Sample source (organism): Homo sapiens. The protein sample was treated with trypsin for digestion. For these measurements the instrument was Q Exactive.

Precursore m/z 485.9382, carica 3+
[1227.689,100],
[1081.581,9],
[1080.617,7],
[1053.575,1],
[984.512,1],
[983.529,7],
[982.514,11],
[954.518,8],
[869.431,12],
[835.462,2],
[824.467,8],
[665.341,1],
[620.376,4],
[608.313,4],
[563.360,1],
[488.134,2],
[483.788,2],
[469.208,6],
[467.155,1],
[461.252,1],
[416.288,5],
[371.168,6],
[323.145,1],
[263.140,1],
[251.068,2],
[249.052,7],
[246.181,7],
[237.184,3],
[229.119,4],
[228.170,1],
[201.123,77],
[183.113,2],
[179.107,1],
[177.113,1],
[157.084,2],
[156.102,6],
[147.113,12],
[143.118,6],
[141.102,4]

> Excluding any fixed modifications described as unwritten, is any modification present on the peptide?
Yes, it carries methylation on K5.

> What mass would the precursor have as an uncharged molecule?
It comes to 1454.793 Da, via (m/z − 1.00728) × 3.

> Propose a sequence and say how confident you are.
DIFNK[+14.0157]GFGFGLVK (probable, 90%)

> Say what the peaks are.
147.11 → y1
201.12 → a2
228.17 → y2-18
229.12 → b2
246.18 → y2
416.29 → y4
461.25 → internal FNK[+14.0157]G
483.79 → y9^2
563.36 → y5
620.38 → y6
824.47 → y8
1080.62 → y10
1227.69 → y11

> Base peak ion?
m/z 1227.689: y11, the last 11 residues (FNKGFGFGLVK), charge 1+.

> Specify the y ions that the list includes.
y1, y2, y4, y5, y6, y8, y9, y10 and y11.